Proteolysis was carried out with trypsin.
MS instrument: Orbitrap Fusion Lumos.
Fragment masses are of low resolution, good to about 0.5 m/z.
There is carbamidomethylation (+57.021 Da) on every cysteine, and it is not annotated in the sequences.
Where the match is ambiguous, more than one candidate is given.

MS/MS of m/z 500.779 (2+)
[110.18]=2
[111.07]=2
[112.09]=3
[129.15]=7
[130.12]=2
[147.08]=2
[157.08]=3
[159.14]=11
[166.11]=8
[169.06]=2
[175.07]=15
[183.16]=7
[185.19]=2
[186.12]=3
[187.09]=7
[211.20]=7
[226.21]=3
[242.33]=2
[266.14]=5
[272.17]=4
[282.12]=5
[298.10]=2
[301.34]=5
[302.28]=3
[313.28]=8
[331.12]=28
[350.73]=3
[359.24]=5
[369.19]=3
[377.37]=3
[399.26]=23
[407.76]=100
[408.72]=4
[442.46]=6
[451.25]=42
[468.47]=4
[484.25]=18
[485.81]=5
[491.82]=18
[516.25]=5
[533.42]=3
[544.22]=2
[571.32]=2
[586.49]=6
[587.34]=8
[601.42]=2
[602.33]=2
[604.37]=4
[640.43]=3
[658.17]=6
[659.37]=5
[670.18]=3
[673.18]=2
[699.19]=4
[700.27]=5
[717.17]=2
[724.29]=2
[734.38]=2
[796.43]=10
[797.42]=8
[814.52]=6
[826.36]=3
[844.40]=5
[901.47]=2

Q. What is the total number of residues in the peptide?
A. Residue count: 9.

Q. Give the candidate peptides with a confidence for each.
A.
* VSPLASDRR - 99%

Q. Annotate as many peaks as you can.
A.
m/z 175.07: y(1)
m/z 331.12: y(2)
m/z 604.37: y(5)
m/z 814.52: y(7)
m/z 407.76: y(7)^2+
m/z 901.47: y(8)
m/z 451.25: y(8)^2+
m/z 187.09: b(2)
m/z 670.18: b(7)
m/z 826.36: b(8)
m/z 157.08: y(1)-H2O
m/z 313.28: y(2)-H2O
m/z 516.25: y(4)-NH3
m/z 587.34: y(5)-NH3
m/z 796.43: y(7)-H2O
m/z 169.06: b(2)-H2O
m/z 266.14: b(3)-H2O
m/z 159.14: a(2)
m/z 491.82: precursor-H2O^2+